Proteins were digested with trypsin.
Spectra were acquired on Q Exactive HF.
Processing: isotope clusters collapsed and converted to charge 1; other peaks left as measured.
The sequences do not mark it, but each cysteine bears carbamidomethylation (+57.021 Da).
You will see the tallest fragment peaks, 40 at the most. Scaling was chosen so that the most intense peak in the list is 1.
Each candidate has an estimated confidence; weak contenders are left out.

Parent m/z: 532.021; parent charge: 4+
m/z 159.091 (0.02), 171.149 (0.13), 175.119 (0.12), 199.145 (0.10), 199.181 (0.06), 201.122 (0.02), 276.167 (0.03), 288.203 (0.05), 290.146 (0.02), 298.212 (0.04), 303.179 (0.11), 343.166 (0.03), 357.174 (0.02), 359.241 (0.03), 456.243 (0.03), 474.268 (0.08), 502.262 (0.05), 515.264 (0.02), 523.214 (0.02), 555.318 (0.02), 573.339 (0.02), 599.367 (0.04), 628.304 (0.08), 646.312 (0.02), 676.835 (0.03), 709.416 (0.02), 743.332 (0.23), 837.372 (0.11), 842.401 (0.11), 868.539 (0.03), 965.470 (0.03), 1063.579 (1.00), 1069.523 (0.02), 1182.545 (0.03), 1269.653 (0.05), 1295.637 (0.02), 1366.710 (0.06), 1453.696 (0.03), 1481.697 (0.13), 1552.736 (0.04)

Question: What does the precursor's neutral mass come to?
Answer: First m/z − 1.00728, then × 4: 2124.055 Da.

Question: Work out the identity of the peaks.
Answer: 175.119 y1 +R, 288.203 y2 +L, 359.241 y3 +A, 474.268 y4 +D, 573.339 y5 +V, 1182.545 b11, 1295.637 b12 +L, 676.835 b13^2 +G, 1481.697 b14 +E, 1552.736 b15 +A, 1453.696 a14

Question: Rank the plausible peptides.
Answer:
* RADGPEDDRVALGEAVDALR, probability 99%

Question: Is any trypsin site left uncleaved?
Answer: After R1 and R9; 2 in total.